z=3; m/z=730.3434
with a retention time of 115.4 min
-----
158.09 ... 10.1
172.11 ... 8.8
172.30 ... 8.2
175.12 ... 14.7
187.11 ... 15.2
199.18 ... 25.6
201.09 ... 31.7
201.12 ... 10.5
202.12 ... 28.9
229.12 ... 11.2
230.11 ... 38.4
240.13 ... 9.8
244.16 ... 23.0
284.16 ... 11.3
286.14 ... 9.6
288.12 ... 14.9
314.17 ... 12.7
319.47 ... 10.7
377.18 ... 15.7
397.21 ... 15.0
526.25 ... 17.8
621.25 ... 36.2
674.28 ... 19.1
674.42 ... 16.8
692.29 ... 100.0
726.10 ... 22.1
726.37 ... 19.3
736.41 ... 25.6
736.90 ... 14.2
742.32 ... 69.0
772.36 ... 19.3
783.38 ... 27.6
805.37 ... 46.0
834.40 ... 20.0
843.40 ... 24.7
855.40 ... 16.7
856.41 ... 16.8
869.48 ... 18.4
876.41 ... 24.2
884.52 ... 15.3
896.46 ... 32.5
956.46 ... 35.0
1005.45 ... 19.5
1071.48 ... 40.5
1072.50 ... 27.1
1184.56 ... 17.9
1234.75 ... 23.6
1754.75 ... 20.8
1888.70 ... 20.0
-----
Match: [Carbamidomethyl]-TAFDEAIAELDTLSEESYK
Certainty: leaning, 75%
Alternatives: -
Neutral mass: 2188.008 Da
Assignments: internal EA at 201.09, internal LS at 201.12, a2 at 202.12, internal LD at 229.12, b2 at 230.11, b3 at 377.18, y3 at 397.21, y4 at 526.25, b5 at 621.25, b6-H2O at 674.28, b6 at 692.29, y6 at 742.32, b7 at 805.37, y7 at 855.40, y7+i at 856.41, b8 at 876.41, y8 at 956.46, b9 at 1005.45, y9 at 1071.48, y10 at 1184.56

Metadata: Sampled organism(s): Mus musculus. Frozen retinas ground in liquid nitrogen, lysed in SDC buffer, reduced with TCEP, alkylated with chloroacetamide, digested with Lys-C and trypsin, desalted on C18; label-free DDA LC-MS/MS on Q Exactive, MaxQuant/MaxLFQ quantification. The sample: material: retina; genotype: Pde6b rd10 homozygous; health: retinitis pigmentosa model; time: postnatal day 38; setting: dark rearing to postnatal day 28, then cyclic light rearing for 9 days; sex: male. Peptides were produced with trypsin as the protease. Instrument: Q Exactive; fragmentation: HCD.